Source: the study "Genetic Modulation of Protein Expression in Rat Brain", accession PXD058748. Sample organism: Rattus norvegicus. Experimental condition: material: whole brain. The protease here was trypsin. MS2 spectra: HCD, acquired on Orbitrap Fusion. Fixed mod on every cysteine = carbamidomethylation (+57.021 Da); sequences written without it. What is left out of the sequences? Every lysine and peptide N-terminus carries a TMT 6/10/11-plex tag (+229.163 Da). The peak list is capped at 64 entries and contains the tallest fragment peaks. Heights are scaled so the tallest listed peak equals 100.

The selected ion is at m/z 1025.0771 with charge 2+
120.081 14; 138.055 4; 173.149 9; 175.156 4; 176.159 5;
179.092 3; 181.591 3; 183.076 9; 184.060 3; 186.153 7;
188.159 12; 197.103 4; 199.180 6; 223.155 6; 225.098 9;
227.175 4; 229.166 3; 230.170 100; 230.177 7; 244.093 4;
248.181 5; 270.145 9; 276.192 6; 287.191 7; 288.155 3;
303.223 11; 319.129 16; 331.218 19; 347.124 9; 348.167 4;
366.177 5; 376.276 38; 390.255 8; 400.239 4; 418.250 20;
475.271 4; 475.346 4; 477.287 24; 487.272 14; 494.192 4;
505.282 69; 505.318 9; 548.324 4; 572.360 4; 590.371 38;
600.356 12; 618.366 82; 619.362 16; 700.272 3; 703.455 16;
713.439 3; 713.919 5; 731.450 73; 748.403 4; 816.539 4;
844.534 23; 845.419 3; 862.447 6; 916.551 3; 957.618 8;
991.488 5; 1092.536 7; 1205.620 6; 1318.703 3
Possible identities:
- TSSLLILTENENEK	secure
Modifications: only the fixed ones
Theoretical neutral mass: 2048.1407 Da
Cleavages seen: 13 of 13
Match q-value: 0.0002
Protein: Serine/threonine-protein kinase MRCK beta (Cdc42bpb, Q7TT49)
Residues: 1190-1203
Order not fixed by the main ion series: none
Matched peaks:
| m/z | ion |
|---|---|
| 376.276 | y(1) +K |
| 505.318 | y(2) +E |
| 619.362 | y(3) +N |
| 748.403 | y(4) +E |
| 862.447 | y(5) +N |
| 991.488 | y(6) +E |
| 1092.536 | y(7) +T |
| 1205.620 | y(8) +L |
| 1318.703 | y(9) +I |
| 331.218 | b(1) +T |
| 418.250 | b(2) +S |
| 505.282 | b(3) +S |
| 618.366 | b(4) +L |
| 731.450 | b(5) +L |
| 844.534 | b(6) +I |
| 957.618 | b(7) +L |
| 845.419 | y(5)-NH3 |
| 400.239 | b(2)-H2O |
| 487.272 | b(3)-H2O |
| 600.356 | b(4)-H2O |
| 713.439 | b(5)-H2O |
| 303.223 | a(1) |
| 390.255 | a(2) |
| 477.287 | a(3) |
| 590.371 | a(4) |
| 703.455 | a(5) |
| 816.539 | a(6) |
| 199.180 | int LL-CO |
| 227.175 | int LL |
| 244.093 | int EN |
| 270.145 | int SSL-H2O |
| 288.155 | int SSL |
| 230.170 | cleaved tag |